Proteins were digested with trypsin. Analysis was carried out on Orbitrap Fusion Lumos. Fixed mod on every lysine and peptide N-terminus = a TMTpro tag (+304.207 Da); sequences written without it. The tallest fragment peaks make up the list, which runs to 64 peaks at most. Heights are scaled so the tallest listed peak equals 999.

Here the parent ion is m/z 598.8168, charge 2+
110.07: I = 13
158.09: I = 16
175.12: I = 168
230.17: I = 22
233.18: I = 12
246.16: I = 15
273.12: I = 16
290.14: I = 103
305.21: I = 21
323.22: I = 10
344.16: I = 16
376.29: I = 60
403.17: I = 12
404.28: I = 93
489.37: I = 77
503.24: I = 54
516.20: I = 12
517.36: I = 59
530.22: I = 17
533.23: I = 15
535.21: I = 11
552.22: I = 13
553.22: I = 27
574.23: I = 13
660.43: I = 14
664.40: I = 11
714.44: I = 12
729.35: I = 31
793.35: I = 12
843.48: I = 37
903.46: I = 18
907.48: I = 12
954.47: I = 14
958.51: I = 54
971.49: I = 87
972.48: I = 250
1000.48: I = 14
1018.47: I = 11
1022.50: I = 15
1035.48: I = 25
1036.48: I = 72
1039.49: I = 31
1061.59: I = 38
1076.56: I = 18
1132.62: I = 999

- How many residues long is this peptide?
  Residues: 7.

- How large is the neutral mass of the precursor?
  Evaluating 2 × (m/z − 1.00728) gives 1195.619 Da.

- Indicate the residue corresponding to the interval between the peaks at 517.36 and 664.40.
  gap=147.04; residue=methionine (M) with oxidation; residue mass=147.04

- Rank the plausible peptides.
  VIM[Oxidation]NEDR (99%)

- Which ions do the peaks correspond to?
    175.12 y1
  290.14 y2
  533.23 y4
  793.35 y6
  404.28 b1
  517.36 b2
  664.40 b3
  907.48 b5
  158.09 y1-NH3
  273.12 y2-NH3
  516.20 y4-NH3
  729.35 y6-CH4SO
  714.44 b4-CH4SO
  843.48 b5-CH4SO
  958.51 b6-CH4SO
  376.29 a1
  489.37 a2
  305.21 cleaved tag